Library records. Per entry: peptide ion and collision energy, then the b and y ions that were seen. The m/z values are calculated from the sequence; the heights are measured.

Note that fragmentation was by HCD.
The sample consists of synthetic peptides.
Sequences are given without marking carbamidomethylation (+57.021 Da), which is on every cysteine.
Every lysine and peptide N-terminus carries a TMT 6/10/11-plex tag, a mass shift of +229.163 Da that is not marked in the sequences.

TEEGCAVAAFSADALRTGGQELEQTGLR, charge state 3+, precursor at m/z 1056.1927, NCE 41
mz 814.94; h 999; annotation y(15)++
mz 877.39; h 999; annotation b(6)
mz 175.12; h 629; annotation y(1)
mz 976.46; h 410; annotation b(7)
mz 574.33; h 400; annotation y(5)
mz 460.26; h 380; annotation b(2)
mz 806.36; h 380; annotation b(5)
mz 331.22; h 330; annotation b(1)
mz 589.30; h 320; annotation b(3)
mz 1047.50; h 310; annotation b(8)
mz 816.46; h 290; annotation y(7)
mz 1289.64; h 250; annotation y(25)++
mz 1118.53; h 220; annotation b(9)
mz 1288.65; h 220; annotation y(12)
mz 1187.60; h 200; annotation y(11)
mz 646.32; h 150; annotation b(4)
mz 345.22; h 140; annotation y(3)
mz 446.27; h 120; annotation y(4)
mz 1096.06; h 100; annotation y(21)++
mz 1130.58; h 90; annotation y(10)
mz 1265.60; h 90; annotation b(10)
mz 703.37; h 80; annotation y(6)
mz 1025.02; h 80; annotation y(19)++
mz 945.50; h 70; annotation y(8)
mz 1145.59; h 70; annotation y(22)++
mz 907.97; h 60; annotation y(17)++
mz 1418.68; h 60; annotation y(27)++
mz 872.45; h 50; annotation y(16)++

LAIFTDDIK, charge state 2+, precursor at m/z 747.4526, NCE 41
mz 414.29; h 999; annotation b(2)
mz 343.25; h 719; annotation b(1)
mz 489.36; h 569; annotation y(2)
mz 376.28; h 450; annotation y(1)
mz 527.38; h 390; annotation b(3)
mz 604.39; h 210; annotation y(3)
mz 1005.55; h 150; annotation b(7)
mz 674.44; h 120; annotation b(4)
mz 967.53; h 90; annotation y(6)
mz 820.46; h 80; annotation y(5)
mz 890.52; h 70; annotation b(6)
mz 719.41; h 60; annotation y(4)
mz 1151.65; h 40; annotation y(8)
mz 775.49; h 30; annotation b(5)
mz 1080.61; h 30; annotation y(7)
mz 1118.63; h 10; annotation b(8)

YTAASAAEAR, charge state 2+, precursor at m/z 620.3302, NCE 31
mz 246.16; h 999; annotation y(2)
mz 994.50; h 380; annotation b(8)
mz 393.23; h 250; annotation b(1)
mz 175.12; h 230; annotation y(1)
mz 847.43; h 220; annotation y(9)
mz 865.46; h 130; annotation b(7)
mz 794.42; h 120; annotation b(6)
mz 746.38; h 100; annotation y(8)
mz 494.28; h 90; annotation b(2)
mz 636.36; h 90; annotation b(4)
mz 565.32; h 80; annotation b(3)
mz 723.39; h 70; annotation b(5)
mz 604.30; h 60; annotation y(6)
mz 675.34; h 60; annotation y(7)
mz 1065.54; h 60; annotation b(9)
mz 446.24; h 20; annotation y(4)
mz 517.27; h 20; annotation y(5)
mz 375.20; h 10; annotation y(3)

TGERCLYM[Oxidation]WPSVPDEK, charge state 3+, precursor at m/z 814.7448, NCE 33
mz 717.40; h 999; annotation y(4)
mz 505.32; h 435; annotation y(2)
mz 359.20; h 247; annotation y(4)++
mz 1000.55; h 223; annotation y(7)
mz 628.80; h 200; annotation b(8)++
mz 376.28; h 176; annotation y(1)
mz 721.84; h 129; annotation b(9)++
mz 813.88; h 129; annotation b(11)++
mz 555.28; h 106; annotation b(7)++
mz 620.35; h 94; annotation y(3)
mz 903.50; h 94; annotation y(6)
mz 500.78; h 82; annotation y(7)++
mz 816.47; h 71; annotation y(5)
mz 863.42; h 71; annotation b(12)++
mz 337.20; h 35; annotation b(4)++
mz 417.21; h 35; annotation b(5)++
mz 517.28; h 35; annotation b(3)
mz 593.82; h 35; annotation y(8)++
mz 969.46; h 35; annotation b(14)++
mz 331.22; h 24; annotation b(1)
mz 473.75; h 24; annotation b(6)++
mz 770.37; h 24; annotation b(10)++
mz 1109.56; h 24; annotation b(7)
mz 1186.63; h 24; annotation y(8)
mz 667.34; h 12; annotation y(9)++
mz 673.38; h 12; annotation b(4)
mz 1256.60; h 12; annotation b(8)
mz 1442.68; h 12; annotation b(9)

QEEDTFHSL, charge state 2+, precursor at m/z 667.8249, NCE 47
mz 110.07; h 999; annotation immonium H
mz 731.34; h 350; annotation b(4)
mz 358.23; h 140; annotation b(1)
mz 487.27; h 110; annotation b(2)
mz 832.39; h 80; annotation b(5)
mz 616.31; h 60; annotation b(3)
mz 356.19; h 20; annotation y(3)
mz 132.10; h 10; annotation y(1)
mz 219.13; h 10; annotation y(2)

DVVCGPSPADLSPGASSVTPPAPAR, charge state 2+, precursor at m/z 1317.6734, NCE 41
mz 345.20; h 999; annotation b(1)
mz 444.27; h 729; annotation b(2)
mz 543.33; h 380; annotation b(3)
mz 608.35; h 380; annotation y(6)
mz 703.36; h 190; annotation b(4)
mz 1207.64; h 140; annotation y(13)
mz 760.39; h 130; annotation b(5)
mz 343.21; h 120; annotation y(3)
mz 1407.76; h 110; annotation y(15)
mz 175.12; h 100; annotation y(1)
mz 944.47; h 90; annotation b(7)
mz 1227.59; h 60; annotation b(10)
mz 511.30; h 50; annotation y(5)
mz 709.40; h 50; annotation y(7)
mz 1294.68; h 50; annotation y(14)
mz 704.38; h 30; annotation y(15)++
mz 982.53; h 30; annotation y(10)
mz 414.25; h 20; annotation y(4)
mz 808.47; h 20; annotation y(8)
mz 895.50; h 20; annotation y(9)
mz 1110.59; h 20; annotation y(12)
mz 1112.56; h 20; annotation b(9)
mz 1690.88; h 20; annotation y(18)
mz 857.44; h 10; annotation b(6)
mz 1053.57; h 10; annotation y(11)
mz 1522.79; h 10; annotation y(16)

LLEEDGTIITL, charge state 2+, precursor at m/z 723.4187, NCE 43
mz 343.25; h 999; annotation b(1)
mz 829.45; h 999; annotation b(5)
mz 585.38; h 939; annotation b(3)
mz 987.52; h 899; annotation b(7)
mz 886.47; h 849; annotation b(6)
mz 233.15; h 779; annotation y(2)
mz 456.34; h 769; annotation b(2)
mz 132.10; h 250; annotation y(1)
mz 1100.60; h 110; annotation b(8)

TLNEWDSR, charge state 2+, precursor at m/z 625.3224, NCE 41
mz 262.15; h 999; annotation y(2)
mz 687.39; h 210; annotation b(4)
mz 175.12; h 170; annotation y(1)
mz 331.22; h 170; annotation b(1)
mz 558.34; h 160; annotation b(3)
mz 988.49; h 120; annotation b(6)
mz 444.30; h 100; annotation b(2)
mz 563.26; h 70; annotation y(4)
mz 919.43; h 40; annotation y(7)
mz 806.34; h 30; annotation y(6)
mz 873.47; h 30; annotation b(5)
mz 377.18; h 20; annotation y(3)
mz 692.30; h 20; annotation y(5)

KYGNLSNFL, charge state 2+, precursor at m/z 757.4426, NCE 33
mz 618.36; h 999; annotation b(7)++
mz 691.90; h 420; annotation b(8)++
mz 561.34; h 330; annotation b(6)++
mz 517.82; h 210; annotation b(5)++
mz 461.28; h 160; annotation b(4)++
mz 279.17; h 100; annotation y(2)
mz 587.43; h 60; annotation b(1)
mz 921.56; h 40; annotation b(4)
mz 1121.67; h 40; annotation b(6)
mz 1235.71; h 40; annotation b(7)
mz 1034.64; h 30; annotation b(5)
mz 750.49; h 20; annotation b(2)
mz 393.21; h 10; annotation y(3)

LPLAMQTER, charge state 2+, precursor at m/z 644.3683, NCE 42
mz 945.48; h 999; annotation y(8)
mz 175.12; h 779; annotation y(1)
mz 343.25; h 659; annotation b(1)
mz 624.43; h 430; annotation b(4)
mz 553.39; h 220; annotation b(3)
mz 735.35; h 170; annotation y(6)
mz 755.47; h 130; annotation b(5)
mz 848.43; h 110; annotation y(7)
mz 304.16; h 90; annotation y(2)
mz 405.21; h 90; annotation y(3)
mz 440.31; h 90; annotation b(2)
mz 533.27; h 70; annotation y(4)
mz 664.31; h 70; annotation y(5)
mz 883.53; h 60; annotation b(6)
mz 984.57; h 30; annotation b(7)
mz 473.24; h 10; annotation y(8)++

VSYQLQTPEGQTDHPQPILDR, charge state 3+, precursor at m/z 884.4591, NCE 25
mz 838.48; h 999; annotation y(7)
mz 907.45; h 676; annotation b(14)++
mz 1049.58; h 632; annotation b(7)
mz 801.90; h 602; annotation y(14)++
mz 1239.13; h 426; annotation b(20)++
mz 175.12; h 397; annotation y(1)
mz 948.54; h 382; annotation b(6)
mz 707.39; h 353; annotation b(4)
mz 488.27; h 338; annotation y(8)++
mz 613.37; h 338; annotation y(5)
mz 820.48; h 338; annotation b(5)
mz 688.85; h 309; annotation y(12)++
mz 1020.01; h 309; annotation b(16)++
mz 1602.79; h 220; annotation y(14)
mz 975.54; h 191; annotation y(8)
mz 596.31; h 147; annotation y(10)++
mz 1162.07; h 132; annotation y(20)++
mz 329.24; h 118; annotation b(1)
mz 1181.62; h 118; annotation b(19)++
mz 1191.61; h 118; annotation y(10)
mz 1676.83; h 118; annotation b(13)
mz 419.74; h 103; annotation y(7)++
mz 1275.68; h 103; annotation b(9)
mz 403.23; h 88; annotation y(3)
mz 579.33; h 88; annotation b(3)
mz 972.99; h 88; annotation y(17)++
mz 290.15; h 73; annotation y(2)
mz 1332.70; h 73; annotation b(10)
mz 1376.69; h 73; annotation y(12)
mz 741.43; h 59; annotation y(6)

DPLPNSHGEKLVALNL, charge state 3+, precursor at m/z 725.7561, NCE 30
mz 345.20; h 999; annotation b(1)
mz 555.33; h 703; annotation b(3)
mz 873.50; h 518; annotation b(12)++
mz 767.42; h 481; annotation b(10)++
mz 823.97; h 444; annotation b(11)++
mz 853.46; h 444; annotation b(6)
mz 909.02; h 444; annotation b(13)++
mz 495.76; h 370; annotation b(7)++
mz 1185.74; h 370; annotation y(9)
mz 246.14; h 333; annotation y(2)
mz 965.56; h 333; annotation b(14)++
mz 524.27; h 296; annotation b(8)++
mz 588.80; h 296; annotation b(9)++
mz 661.90; h 222; annotation y(10)++
mz 766.43; h 222; annotation b(5)
mz 705.42; h 185; annotation y(11)++
mz 916.04; h 185; annotation y(15)++
mz 810.97; h 148; annotation y(13)++
mz 359.23; h 111; annotation y(3)
mz 999.68; h 111; annotation y(7)
mz 132.10; h 74; annotation y(1)

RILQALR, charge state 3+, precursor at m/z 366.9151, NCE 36
mz 175.12; h 999; annotation y(1)
mz 370.75; h 599; annotation b(4)++
mz 359.24; h 579; annotation y(3)
mz 487.30; h 559; annotation y(4)
mz 193.64; h 340; annotation b(1)++
mz 406.27; h 280; annotation b(5)++
mz 600.38; h 260; annotation y(5)
mz 288.20; h 200; annotation y(2)
mz 713.47; h 190; annotation y(6)
mz 740.50; h 130; annotation b(4)
mz 306.72; h 120; annotation b(3)++
mz 386.27; h 90; annotation b(1)
mz 612.44; h 90; annotation b(3)
mz 811.54; h 60; annotation b(5)
mz 250.18; h 40; annotation b(2)++
mz 499.36; h 20; annotation b(2)
mz 180.12; h 10; annotation y(3)++